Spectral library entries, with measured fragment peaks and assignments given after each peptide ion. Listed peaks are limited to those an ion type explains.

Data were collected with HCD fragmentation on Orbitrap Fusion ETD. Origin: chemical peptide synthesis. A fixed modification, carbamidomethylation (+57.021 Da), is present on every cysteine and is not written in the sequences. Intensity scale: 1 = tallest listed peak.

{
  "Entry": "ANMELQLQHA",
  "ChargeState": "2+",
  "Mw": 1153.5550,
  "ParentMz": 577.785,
  "mz_values": [970.496,969.477,838.441,820.433,709.398,596.314,468.256,446.171,429.140,355.170,338.145,337.161,317.127,300.100,261.090,243.133,233.095,227.114,186.087,169.061,110.071,104.053],
  "intensity_values": [0.09,0.34,0.35,0.10,0.57,0.21,0.26,0.21,0.19,0.13,0.15,0.10,0.32,0.29,0.46,0.11,0.14,0.38,1.00,0.21,0.10,0.13],
  "annotation": ["y8 13C","y8","y7","y7-H2O","y6","y5","y4","b4","b4-NH3","y3","y3-NH3","y3-H2O","b3","b3-NH3","internal ME","internal EL","internal ME-CO","y2","b2","b2-NH3","H immonium","M immonium"]
}
Certainty: confident